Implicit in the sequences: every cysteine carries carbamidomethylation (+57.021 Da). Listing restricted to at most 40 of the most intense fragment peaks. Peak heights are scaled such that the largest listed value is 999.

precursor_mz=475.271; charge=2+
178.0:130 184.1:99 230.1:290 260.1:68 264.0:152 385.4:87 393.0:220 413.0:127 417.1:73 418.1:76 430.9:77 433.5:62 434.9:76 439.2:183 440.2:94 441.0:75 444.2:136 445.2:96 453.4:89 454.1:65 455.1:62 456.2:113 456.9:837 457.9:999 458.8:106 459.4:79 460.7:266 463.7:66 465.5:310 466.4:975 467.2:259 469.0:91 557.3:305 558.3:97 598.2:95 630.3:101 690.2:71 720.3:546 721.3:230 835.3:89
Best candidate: NDYIAILK, probability 98%
Elemental formula: C44H72N10O13; Calculated mass: 948.5280 Da; Share of listed intensity explained: 39%; Bonds covered: 5 of 7; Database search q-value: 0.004; Precursor neutral mass: 948.527 Da
Ions assigned: 260.1 (y2 +LK), 444.2 (y4 +AI), 557.3 (y5 +I), 720.3 (y6 +Y), 835.3 (y7 +D), 418.1 (y7++), 230.1 (b2 +ND), 393.0 (b3 +Y), 690.2 (b6 +IAI), 466.4 (p-H2O++), 558.3 (y5 iso1), 721.3 (y6 iso1)

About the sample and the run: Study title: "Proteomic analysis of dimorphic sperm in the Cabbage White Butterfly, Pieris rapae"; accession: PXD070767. Derived from Pieris rapae rapae. The sample: health: wild-caught adult male. The digest was prepared with trypsin. Instrument = Orbitrap Fusion Lumos; fragmentation = CID. Fragment tolerance: 0.5 m/z.